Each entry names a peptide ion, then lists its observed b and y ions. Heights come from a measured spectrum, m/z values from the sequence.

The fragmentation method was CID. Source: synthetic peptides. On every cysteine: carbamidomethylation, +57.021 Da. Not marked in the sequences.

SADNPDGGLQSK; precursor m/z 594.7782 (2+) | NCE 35
Peak: 234.145 / 11.0 y2; Peak: 274.103 / 7.0 b3; Peak: 362.203 / 8.0 y3; Peak: 388.146 / 23.0 b4; Peak: 401.209 / 9.0 y8^2+
Peak: 458.230 / 6.0 y9^2+; Peak: 475.287 / 4.0 y4; Peak: 485.199 / 2.0 b5; Peak: 515.744 / 18.0 y10^2+; Peak: 532.309 / 6.0 y5
Peak: 551.262 / 3.0 y11^2+; Peak: 589.330 / 10.0 y6; Peak: 657.247 / 2.0 b7; Peak: 704.357 / 7.0 y7; Peak: 714.269 / 1.0 b8
Peak: 801.410 / 100.0 y8; Peak: 827.353 / 5.0 b9; Peak: 915.453 / 14.0 y9; Peak: 955.412 / 9.0 b10; Peak: 1030.480 / 12.0 y10
Peak: 1042.444 / 3.0 b11

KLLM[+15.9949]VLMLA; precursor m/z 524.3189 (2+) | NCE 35
Peak: 203.139 / 3.0 y2; Peak: 242.186 / 3.0 b2; Peak: 251.657 / 2.0 b4^2+; Peak: 334.180 / 5.0 y3; Peak: 355.270 / 7.0 b3
Peak: 357.733 / 3.0 b6^2+; Peak: 423.253 / 6.0 b7^2+; Peak: 447.264 / 26.0 y4; Peak: 479.795 / 71.0 b8^2+; Peak: 502.306 / 100.0 b4
Peak: 546.332 / 2.0 y5; Peak: 601.374 / 3.0 b5; Peak: 693.367 / 7.0 y6; Peak: 714.458 / 6.0 b6; Peak: 845.499 / 16.0 b7
Peak: 958.583 / 6.0 b8

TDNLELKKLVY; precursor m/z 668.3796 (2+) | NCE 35
Peak: 217.082 / 4.0 b2; Peak: 281.150 / 7.0 y2; Peak: 331.125 / 7.0 b3; Peak: 394.234 / 1.0 y3; Peak: 444.209 / 7.0 b4
Peak: 471.766 / 2.0 b8^2+; Peak: 522.329 / 9.0 y4; Peak: 528.308 / 14.0 b9^2+; Peak: 560.342 / 57.0 y9^2+; Peak: 573.251 / 7.0 b5
Peak: 577.843 / 100.0 b10^2+; Peak: 617.856 / 3.0 y10^2+; Peak: 650.424 / 17.0 y5; Peak: 686.336 / 5.0 b6; Peak: 763.508 / 11.0 y6
Peak: 814.430 / 3.0 b7; Peak: 892.550 / 11.0 y7; Peak: 942.525 / 9.0 b8; Peak: 1005.634 / 3.0 y8; Peak: 1055.609 / 11.0 b9
Peak: 1154.678 / 3.0 b10